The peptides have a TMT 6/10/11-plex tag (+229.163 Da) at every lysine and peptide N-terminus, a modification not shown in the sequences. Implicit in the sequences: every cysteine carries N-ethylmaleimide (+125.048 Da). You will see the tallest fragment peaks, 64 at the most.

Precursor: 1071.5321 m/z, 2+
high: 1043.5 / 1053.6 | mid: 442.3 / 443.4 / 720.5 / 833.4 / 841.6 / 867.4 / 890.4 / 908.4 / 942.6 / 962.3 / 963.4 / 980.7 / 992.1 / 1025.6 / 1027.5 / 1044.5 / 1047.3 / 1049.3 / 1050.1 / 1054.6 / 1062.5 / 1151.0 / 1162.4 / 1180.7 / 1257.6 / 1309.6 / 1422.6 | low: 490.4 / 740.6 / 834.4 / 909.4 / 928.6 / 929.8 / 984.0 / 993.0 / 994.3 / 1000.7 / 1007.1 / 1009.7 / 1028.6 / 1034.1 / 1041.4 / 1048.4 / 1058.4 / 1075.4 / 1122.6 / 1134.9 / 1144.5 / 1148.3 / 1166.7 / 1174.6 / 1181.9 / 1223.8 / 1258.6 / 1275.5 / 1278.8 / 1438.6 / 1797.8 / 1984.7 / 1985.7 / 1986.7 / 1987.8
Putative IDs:
1) DCMEEISLFTENK [high, 99%]
Modified residues: only the fixed ones
Elemental formula: C87[13C]8H150N18[15N]2O31S2
Error: +3.3 ppm
Bond coverage: 9 of 12
Protein match: Nesprin-2 (Syne2, Q6ZWQ0)
Protein positions: 5945-5957
Protein's organism: Mus musculus
Ions assigned: 962.3 is b5 | 867.4 is y5 | 1062.5 is parent-H2O²⁺ | 720.5 is y4 | 1257.6 is b8-H2O | 1162.4 is b7 | 980.7 is y6 | 1180.7 is y8 | 963.4 is b5+i | 1309.6 is y9 | 833.4 is b4 | 1422.6 is b9 | 1075.4 is b6 | 1144.5 is b7-H2O | 490.4 is y2 | 1797.8 is y12 | 1275.5 is b8 | 1438.6 is y10 | 834.4 is b4+i | 1258.6 is b8-H2O+i

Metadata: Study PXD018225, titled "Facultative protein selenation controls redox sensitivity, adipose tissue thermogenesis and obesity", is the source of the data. Biological source: Mus musculus. Proteolysis: trypsin. Tandem mass spectra were obtained on LTQ Orbitrap Velos by means of CID fragmentation. The fragment scans are low resolution (about ±0.5 m/z).